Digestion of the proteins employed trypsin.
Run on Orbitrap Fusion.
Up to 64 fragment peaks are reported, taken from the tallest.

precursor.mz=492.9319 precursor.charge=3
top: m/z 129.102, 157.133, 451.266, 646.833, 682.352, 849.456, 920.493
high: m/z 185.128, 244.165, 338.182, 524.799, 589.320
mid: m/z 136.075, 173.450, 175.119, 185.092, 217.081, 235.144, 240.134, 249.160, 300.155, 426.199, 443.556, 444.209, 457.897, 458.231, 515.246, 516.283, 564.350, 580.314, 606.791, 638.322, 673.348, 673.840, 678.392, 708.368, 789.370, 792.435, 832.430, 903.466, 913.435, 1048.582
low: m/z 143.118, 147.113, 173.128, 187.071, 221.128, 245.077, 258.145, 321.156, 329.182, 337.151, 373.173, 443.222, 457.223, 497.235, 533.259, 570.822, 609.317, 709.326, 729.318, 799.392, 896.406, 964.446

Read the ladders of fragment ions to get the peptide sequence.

The precursor, m/z 492.9319 with charge state 3+, has neutral mass 1475.774 Da.

y ladder, starting at 19.018 for water plus a proton, read from the C-terminus:
y1 175.119: +156.101 = R
y2 338.182: +163.063 = Y
y3 451.266: +113.084 = L/I
y4 564.350: +113.084 = L/I
y5 678.392: +114.042 = N
y6 792.435: +114.043 = N
y7 849.456: +57.021 = G
y8 920.493: +71.037 = A
y9 1048.582: +128.089 = K
Difference between MH+ and the last y ion: 428.20 = a stretch of undetermined residues

b series, N-terminal residue first, counted from a proton (1.007):
b2 185.128: +184.121 = a gap that may be A + L/I (this step gives no order)
b3 300.155: +115.027 = D
b? 799.392: +499.237 = a stretch of undetermined residues
b? 913.435: +114.043 = N

b 300.155 plus y 1048.582 differs from the neutral mass plus two protons by 129.05 = E

Result: <184.121>DEKAGNNLLYR, incomplete where a mass is shown. L = Leu or Ile.

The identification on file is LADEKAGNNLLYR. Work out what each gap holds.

LA accounts for the 184.121 gap (calc. 184.121).
Peptide mass: 1475.773 Da (calculated).

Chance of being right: 0.99
Assignments: 136.075 = immonium Y, 157.133 = a2, 175.119 = y1, 185.128 = b2, 187.071 = AD internal, 217.081 = DE-CO internal, 240.134 = EK-H2O internal, 245.077 = DE internal, 258.145 = EK internal, 300.155 = b3, 321.156 = y2-NH3, 329.182 = EKA internal, 338.182 = y2, 373.173 = DEK internal, 444.209 = ADEK internal, 451.266 = y3, 457.223 = b9 2+, 516.283 = y9-NH3 2+, 524.799 = y9 2+, 564.350 = y4, 580.314 = y10-H2O 2+, 589.320 = y10 2+, 638.322 = y11-NH3 2+, 646.833 = y11 2+, 673.348 = y12-H2O 2+, 673.840 = y12-NH3 2+, 678.392 = y5, 682.352 = y12 2+, 792.435 = y6, 799.392 = b8, 832.430 = y7-NH3, 849.456 = y7, 896.406 = b9-NH3, 903.466 = y8-NH3, 913.435 = b9, 920.493 = y8, 1048.582 = y9